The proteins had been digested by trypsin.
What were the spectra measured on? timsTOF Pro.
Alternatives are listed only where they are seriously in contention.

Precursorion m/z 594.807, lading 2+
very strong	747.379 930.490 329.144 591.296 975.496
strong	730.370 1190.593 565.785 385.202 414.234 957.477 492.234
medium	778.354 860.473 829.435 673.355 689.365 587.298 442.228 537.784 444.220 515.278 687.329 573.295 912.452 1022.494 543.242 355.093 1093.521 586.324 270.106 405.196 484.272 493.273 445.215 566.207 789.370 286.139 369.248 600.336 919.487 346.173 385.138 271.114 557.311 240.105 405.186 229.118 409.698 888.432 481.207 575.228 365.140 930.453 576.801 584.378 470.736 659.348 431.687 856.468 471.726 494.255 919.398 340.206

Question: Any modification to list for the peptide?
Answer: Negative.

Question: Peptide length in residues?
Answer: 11 amino acid residues.

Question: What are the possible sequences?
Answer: NVDIGVVSKEE (firm)

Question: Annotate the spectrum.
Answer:
* 747.379 = y7+
* 329.144 = b3+
* 591.296 = y5+
* 975.496 = y9+
* 414.234 = a4+
* 957.477 = y9-H2O+
* 860.473 = y8+
* 442.228 = b4+
* 537.784 = y10++
* 405.196 = y3+
* 286.139 = internal DIG
* 369.248 = internal IGVV